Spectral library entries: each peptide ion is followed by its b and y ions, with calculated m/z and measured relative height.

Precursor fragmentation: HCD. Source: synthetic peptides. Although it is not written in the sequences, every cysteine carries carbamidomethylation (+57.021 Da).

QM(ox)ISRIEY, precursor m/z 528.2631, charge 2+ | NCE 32
  182.081 ... 30 "y1"
  276.101 ... 9 "b2"
  311.124 ... 2 "y2"
  437.726 ... 21 "b7(2+)"
  580.309 ... 12 "y4"
  667.341 ... 75 "y5"
  745.403 ... 1 "b6"
  780.425 ... 100 "y6"
  874.445 ... 4 "b7"
  927.460 ... 7 "y7"

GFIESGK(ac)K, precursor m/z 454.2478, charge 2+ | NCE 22
  147.113 ... 5 "y1"
  205.097 ... 41 "b2"
  317.218 ... 3 "y2"
  318.181 ... 23 "b3"
  352.203 ... 62 "y6(2+)"
  374.240 ... 12 "y3"
  425.737 ... 5 "y7(2+)"
  447.224 ... 7 "b4"
  461.272 ... 45 "y4"
  534.256 ... 3 "b5"
  590.314 ... 100 "y5"
  703.398 ... 76 "y6"
  761.383 ... 2 "b7"

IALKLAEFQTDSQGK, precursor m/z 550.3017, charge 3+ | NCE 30
  147.113 ... 36 "y1"
  185.128 ... 51 "b2"
  204.134 ... 14 "y2"
  318.153 ... 4 "y6(2+)"
  370.239 ... 3 "b7(2+)"
  382.183 ... 4 "y7(2+)"
  419.225 ... 31 "y4"
  426.307 ... 14 "b4"
  443.773 ... 5 "b8(2+)"
  534.252 ... 31 "y5"
  610.429 ... 6 "b6"
  635.299 ... 100 "y6"
  676.346 ... 17 "y12(2+)"
  732.888 ... 35 "y13(2+)"
  739.471 ... 50 "b7"
  763.358 ... 19 "y7"
  768.407 ... 36 "y14(2+)"
  886.540 ... 18 "b8"
  910.427 ... 12 "y8"
  1110.506 ... 12 "y10"
  1223.590 ... 10 "y11"

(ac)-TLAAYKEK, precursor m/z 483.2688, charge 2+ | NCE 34
  147.113 ... 65 "y1"
  257.150 ... 22 "b2"
  276.155 ... 22 "y2"
  328.187 ... 38 "b3"
  355.198 ... 39 "y6(2+)"
  404.250 ... 30 "y3"
  411.740 ... 23 "y7(2+)"
  567.314 ... 49 "y4"
  638.351 ... 94 "y5"
  709.388 ... 100 "y6"
  822.472 ... 23 "y7"

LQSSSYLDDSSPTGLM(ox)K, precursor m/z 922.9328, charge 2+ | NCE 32
  147.113 ... 6 "y1"
  242.150 ... 100 "b2"
  294.148 ... 29 "y2"
  329.182 ... 29 "b3"
  407.232 ... 6 "y3"
  464.254 ... 23 "y4"
  565.301 ... 7 "y5"
  662.354 ... 84 "y6"
  666.309 ... 5 "b6"
  749.386 ... 24 "y7"
  836.418 ... 34 "y8"
  951.445 ... 30 "y9"
  1066.472 ... 58 "y10"
  1179.556 ... 53 "y11"
  1342.620 ... 22 "y12"
  1429.651 ... 18 "y13"
  1516.684 ... 12 "y14"
  1603.716 ... 35 "y15"

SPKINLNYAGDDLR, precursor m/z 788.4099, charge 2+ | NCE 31
  175.119 ... 11 "y1"
  185.092 ... 20 "b2"
  288.203 ... 100 "y2"
  313.187 ... 47 "b3"
  403.230 ... 17 "y3"
  426.271 ... 49 "b4"
  518.257 ... 1 "y4"
  540.314 ... 14 "b5"
  575.278 ... 12 "y5"
  646.315 ... 21 "y6"
  653.398 ... 14 "b6"
  696.367 ... 42 "y12(2+)"
  744.894 ... 21 "y13(2+)"
  767.441 ... 5 "b7"
  809.379 ... 23 "y7"
  923.422 ... 49 "y8"
  930.504 ... 4 "b8"
  1001.541 ... 4 "b9"
  1036.506 ... 31 "y9"
  1150.549 ... 93 "y10"
  1173.590 ... 1 "b11"
  1263.633 ... 47 "y11"
  1288.617 ... 10 "b12"
  1391.728 ... 10 "y12"

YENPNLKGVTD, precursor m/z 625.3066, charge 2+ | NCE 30
  134.045 ... 10 "y1"
  235.092 ... 51 "y2"
  293.113 ... 100 "b2"
  407.156 ... 30 "b3"
  422.232 ... 28 "y8(2+)"
  479.254 ... 17 "y9(2+)"
  519.277 ... 22 "y5"
  632.361 ... 15 "y6"
  746.404 ... 11 "y7"
  843.457 ... 83 "y8"
  916.452 ... 8 "b8"
  957.500 ... 39 "y9"
  1015.521 ... 16 "b9"
  1086.543 ... 6 "y10"

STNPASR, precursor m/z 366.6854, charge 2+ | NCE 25
  175.119 ... 6 "y1"
  189.087 ... 20 "b2"
  215.624 ... 15 "y4(2+)"
  262.151 ... 3 "y2"
  272.646 ... 15 "y5(2+)"
  303.130 ... 2 "b3"
  323.169 ... 2 "y6(2+)"
  333.188 ... 6 "y3"
  430.241 ... 100 "y4"
  544.284 ... 66 "y5"

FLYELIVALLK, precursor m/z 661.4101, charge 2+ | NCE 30
  147.113 ... 9 "y1"
  260.197 ... 7 "y2"
  261.160 ... 58 "b2"
  373.281 ... 8 "y3"
  424.223 ... 8 "b3"
  444.318 ... 15 "y4"
  531.334 ... 3 "y9(2+)"
  543.386 ... 21 "y5"
  553.266 ... 8 "b4"
  656.471 ... 31 "y6"
  666.350 ... 4 "b5"
  769.555 ... 42 "y7"
  878.502 ... 2 "b7"
  898.597 ... 41 "y8"
  1061.661 ... 100 "y9"
  1174.745 ... 7 "y10"

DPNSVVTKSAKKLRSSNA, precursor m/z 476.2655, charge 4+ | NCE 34
  204.098 ... 7 "y2"
  213.087 ... 56 "b2"
  327.130 ... 10 "b3"
  388.225 ... 20 "y7(2+)"
  414.162 ... 17 "b4"
  419.238 ... 10 "b12(3+)"
  430.921 ... 17 "y12(3+)"
  463.944 ... 61 "y13(3+)"
  487.791 ... 12 "y9(2+)"
  496.967 ... 29 "y14(3+)"
  525.977 ... 34 "y15(3+)"
  531.307 ... 80 "y10(2+)"
  534.263 ... 17 "y5"
  537.977 ... 12 "b15(3+)"
  563.992 ... 39 "y16(3+)"
  566.988 ... 76 "b16(3+)"
  595.354 ... 39 "y11(2+)"
  596.343 ... 49 "y17(3+)"
  605.002 ... 12 "b17(3+)"
  645.878 ... 100 "y12(2+)"
  647.347 ... 49 "y6"
  695.412 ... 90 "y13(2+)"
  744.946 ... 63 "y14(2+)"
  775.442 ... 20 "y7"
  788.462 ... 27 "y15(2+)"
  1061.606 ... 12 "y10"

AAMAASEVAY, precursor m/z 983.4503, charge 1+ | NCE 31
  143.081 ... 6 "b2"
  182.081 ... 10 "y1"
  253.118 ... 7 "y2"
  274.122 ... 89 "b3"
  345.159 ... 100 "b4"
  352.187 ... 5 "y3"
  416.196 ... 64 "b5"
  503.228 ... 19 "b6"
  632.271 ... 36 "b7"
  731.339 ... 17 "b8"
  802.376 ... 5 "b9"